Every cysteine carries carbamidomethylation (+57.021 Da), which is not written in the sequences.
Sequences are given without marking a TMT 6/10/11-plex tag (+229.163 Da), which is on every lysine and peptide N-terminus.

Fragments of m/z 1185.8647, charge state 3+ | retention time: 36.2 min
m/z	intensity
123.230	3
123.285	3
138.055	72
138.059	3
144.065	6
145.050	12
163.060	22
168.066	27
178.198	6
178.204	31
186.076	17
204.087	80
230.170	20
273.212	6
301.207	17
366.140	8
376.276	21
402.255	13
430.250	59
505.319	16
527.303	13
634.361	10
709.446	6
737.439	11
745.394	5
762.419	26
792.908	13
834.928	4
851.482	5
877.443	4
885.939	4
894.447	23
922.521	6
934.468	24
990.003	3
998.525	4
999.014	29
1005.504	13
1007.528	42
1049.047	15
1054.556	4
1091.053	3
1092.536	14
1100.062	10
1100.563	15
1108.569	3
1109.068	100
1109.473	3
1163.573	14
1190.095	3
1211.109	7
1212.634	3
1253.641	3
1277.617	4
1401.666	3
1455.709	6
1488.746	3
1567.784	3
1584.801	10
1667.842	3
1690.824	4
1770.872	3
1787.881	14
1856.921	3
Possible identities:
- AEPPLN(HexNAc2Hex7)ASAGDQEEK with an M+1 precursor - 0.90
PTMs: an N-glycan of composition HexNAc2Hex7 on N6
Chemical formula: C138[13C]8H238N22[15N]2O76
Monoisotopic mass: 3553.5706 Da
Cleavages seen: 13 of 14
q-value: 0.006
Stretches of unproven order: P4-L5
Explained peaks:
123.230	3	?
123.285	3	?
138.055	72	HexNAc fragment oxonium
138.059	3	?
144.065	6	HexNAc fragment oxonium
145.050	12	?
163.060	22	?
168.066	27	HexNAc-2H2O oxonium
178.198	6	?
178.204	31	?
186.076	17	HexNAc-H2O oxonium
204.087	80	HexNAc oxonium
230.170	20	tag ion
273.212	6	a(1)
301.207	17	b(1)
366.140	8	HexHexNAc oxonium
376.276	21	y(1)
402.255	13	a(2)
430.250	59	b(2)
505.319	16	y(2)
527.303	13	b(3)
634.361	10	y(3)
709.446	6	a(5)
737.439	11	b(5)
745.394	5	y(4)-NH3
762.419	26	y(4)
792.908	13	y(13) 2+
834.928	4	?
851.482	5	b(6)
877.443	4	y(5)
885.939	4	?
894.447	23	?
922.521	6	b(7)
934.468	24	y(6)
990.003	3	?
998.525	4	?
999.014	29	?
1005.504	13	y(7)
1007.528	42	Y0 2+
1049.047	15	?
1054.556	4	?
1091.053	3	?
1092.536	14	y(8)
1100.062	10	?
1100.563	15	?
1108.569	3	?
1109.068	100	Y1 2+
1109.473	3	?
1163.573	14	y(9)
1190.095	3	?
1211.109	7	?
1212.634	3	?
1253.641	3	?
1277.617	4	y(10)
1401.666	3	?
1455.709	6	?
1488.746	3	?
1567.784	3	y(13)-NH3
1584.801	10	y(13)
1667.842	3	?
1690.824	4	?
1770.872	3	?
1787.881	14	?
1856.921	3	?

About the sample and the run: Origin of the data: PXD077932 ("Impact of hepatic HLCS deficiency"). Sample: Mus musculus. Experimental condition: run type: fraction series; material: liver; genotype: Hlcs floxed; time: 24 h fasted; tmt mix: eGFP-injected control and iCre-injected Hlcs liver knockout; fraction: 10. Proteolytic enzyme: trypsin. Note that the data were acquired on Orbitrap Fusion Lumos with HCD fragmentation.